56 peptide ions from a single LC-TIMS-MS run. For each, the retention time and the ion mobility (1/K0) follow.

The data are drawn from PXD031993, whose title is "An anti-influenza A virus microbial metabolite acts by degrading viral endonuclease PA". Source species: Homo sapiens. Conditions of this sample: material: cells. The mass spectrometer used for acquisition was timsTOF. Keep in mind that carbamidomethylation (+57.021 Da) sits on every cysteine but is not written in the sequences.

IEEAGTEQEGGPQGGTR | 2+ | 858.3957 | 46.2 min | 1.052
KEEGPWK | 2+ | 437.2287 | 9.1 min | 0.775
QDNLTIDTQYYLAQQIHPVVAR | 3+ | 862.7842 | 67.7 min | 1.089
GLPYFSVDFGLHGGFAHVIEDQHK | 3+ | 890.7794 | 74.5 min | 1.145
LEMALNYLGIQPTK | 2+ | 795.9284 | 71.1 min | 1.061
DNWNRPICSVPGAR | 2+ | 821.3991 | 33.5 min | 1.036
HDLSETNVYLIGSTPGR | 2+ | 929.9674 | 45.7 min | 1.125
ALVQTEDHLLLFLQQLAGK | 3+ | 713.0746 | 88.5 min | 0.958
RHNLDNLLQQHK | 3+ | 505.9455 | 14.7 min | 0.797
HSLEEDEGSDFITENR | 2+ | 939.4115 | 33.0 min | 1.109
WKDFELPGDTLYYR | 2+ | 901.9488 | 64.1 min | 1.127
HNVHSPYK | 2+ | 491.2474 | 6.8 min | 0.828
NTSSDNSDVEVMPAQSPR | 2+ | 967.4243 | 26.5 min | 1.122
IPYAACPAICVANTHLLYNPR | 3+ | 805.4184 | 63.3 min | 1.074
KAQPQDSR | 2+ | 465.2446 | 2.0 min | 0.802
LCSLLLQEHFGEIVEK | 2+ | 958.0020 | 64.0 min | 1.198
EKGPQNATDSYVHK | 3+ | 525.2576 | 8.3 min | 0.808
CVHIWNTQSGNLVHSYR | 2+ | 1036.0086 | 35.7 min | 1.197
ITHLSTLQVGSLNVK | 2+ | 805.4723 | 45.1 min | 1.086
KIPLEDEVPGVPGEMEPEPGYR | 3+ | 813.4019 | 58.5 min | 0.911
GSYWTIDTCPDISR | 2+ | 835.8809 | 55.5 min | 1.077
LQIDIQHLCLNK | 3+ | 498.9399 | 55.7 min | 0.838
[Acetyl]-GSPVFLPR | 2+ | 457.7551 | 52.0 min | 0.804
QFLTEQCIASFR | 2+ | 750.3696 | 57.7 min | 1.019
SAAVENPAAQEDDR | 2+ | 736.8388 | 13.6 min | 0.996
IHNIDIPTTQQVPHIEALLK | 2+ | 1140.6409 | 63.0 min | 1.266
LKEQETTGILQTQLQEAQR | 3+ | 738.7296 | 41.3 min | 0.919
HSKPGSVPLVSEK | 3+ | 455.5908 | 12.8 min | 0.817
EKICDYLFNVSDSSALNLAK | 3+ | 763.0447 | 71.4 min | 0.947
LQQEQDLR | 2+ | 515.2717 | 10.8 min | 0.873
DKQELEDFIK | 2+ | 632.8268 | 41.8 min | 0.954
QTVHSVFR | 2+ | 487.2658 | 13.4 min | 0.851
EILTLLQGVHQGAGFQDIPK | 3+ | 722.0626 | 70.8 min | 0.994
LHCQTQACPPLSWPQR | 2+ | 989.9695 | 39.0 min | 1.155
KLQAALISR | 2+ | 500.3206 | 21.0 min | 0.872
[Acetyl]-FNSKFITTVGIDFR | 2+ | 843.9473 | 72.6 min | 1.092
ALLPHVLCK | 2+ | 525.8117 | 37.3 min | 0.885
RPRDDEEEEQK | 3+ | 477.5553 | 3.8 min | 0.775
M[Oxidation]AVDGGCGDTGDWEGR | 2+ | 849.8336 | 22.6 min | 1.039
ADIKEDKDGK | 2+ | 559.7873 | 4.7 min | 0.869
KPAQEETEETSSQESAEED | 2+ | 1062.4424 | 8.1 min | 1.151
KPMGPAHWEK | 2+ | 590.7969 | 9.4 min | 0.907
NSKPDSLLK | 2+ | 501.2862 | 12.7 min | 0.896
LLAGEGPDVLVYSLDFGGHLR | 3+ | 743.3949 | 81.9 min | 1.026
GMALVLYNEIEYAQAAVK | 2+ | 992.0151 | 84.2 min | 1.247
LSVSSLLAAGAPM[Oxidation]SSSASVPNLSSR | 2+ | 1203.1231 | 70.8 min | 1.294
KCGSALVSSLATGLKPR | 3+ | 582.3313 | 39.7 min | 0.955
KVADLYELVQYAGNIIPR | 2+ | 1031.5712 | 86.3 min | 1.189
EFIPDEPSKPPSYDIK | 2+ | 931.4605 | 43.5 min | 1.150
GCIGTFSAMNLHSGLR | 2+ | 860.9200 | 49.1 min | 1.164
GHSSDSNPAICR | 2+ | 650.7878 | 7.7 min | 0.938
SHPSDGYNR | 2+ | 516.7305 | 6.7 min | 0.820
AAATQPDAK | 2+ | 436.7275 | 6.9 min | 0.770
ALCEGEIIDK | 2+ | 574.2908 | 29.0 min | 0.896
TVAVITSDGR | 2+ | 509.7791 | 20.2 min | 0.860
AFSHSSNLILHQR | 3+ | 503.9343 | 19.9 min | 0.827